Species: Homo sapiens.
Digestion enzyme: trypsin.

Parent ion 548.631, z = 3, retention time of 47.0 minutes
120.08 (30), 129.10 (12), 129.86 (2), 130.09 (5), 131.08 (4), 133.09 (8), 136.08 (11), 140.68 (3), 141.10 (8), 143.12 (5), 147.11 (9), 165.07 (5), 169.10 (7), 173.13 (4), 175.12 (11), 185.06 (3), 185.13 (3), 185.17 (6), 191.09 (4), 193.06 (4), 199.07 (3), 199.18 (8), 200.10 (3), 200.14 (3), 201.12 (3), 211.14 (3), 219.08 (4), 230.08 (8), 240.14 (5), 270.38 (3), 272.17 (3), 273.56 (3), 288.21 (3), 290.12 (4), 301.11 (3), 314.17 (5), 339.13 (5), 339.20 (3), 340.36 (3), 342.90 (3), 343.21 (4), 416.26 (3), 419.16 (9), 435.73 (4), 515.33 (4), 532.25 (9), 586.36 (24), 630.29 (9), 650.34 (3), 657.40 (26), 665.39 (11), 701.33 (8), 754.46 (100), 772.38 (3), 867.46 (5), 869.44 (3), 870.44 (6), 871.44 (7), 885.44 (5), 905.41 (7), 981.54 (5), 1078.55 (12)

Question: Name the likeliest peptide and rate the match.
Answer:
* M(ox)AAEILSGTPAAVQLR | secure

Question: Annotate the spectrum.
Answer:
ion	m/z
y1	175.12
y3	416.26
y4	515.33
y5	586.36
y6	657.40
y7	754.46
b2	219.08
b3	290.12
b4	419.16
b5	532.25
y10-H2O	981.54
a2	191.09
internal-PA-CO	141.10
internal-PA	169.10
internal-LS-CO	173.13
internal-LS	201.12
internal-PAA	240.14
internal-AEI	314.17
internal-PAAV	339.20

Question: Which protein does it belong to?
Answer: Podocin (NPHS2, Q9NP85), residues 307 to 322.

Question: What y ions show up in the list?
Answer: y1, y3, y4, y5, y6 and y7.

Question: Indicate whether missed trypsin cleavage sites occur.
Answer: None.

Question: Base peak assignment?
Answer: That peak, m/z 754.46, is y7: the last 7 residues (PAAVQLR), charge 1+.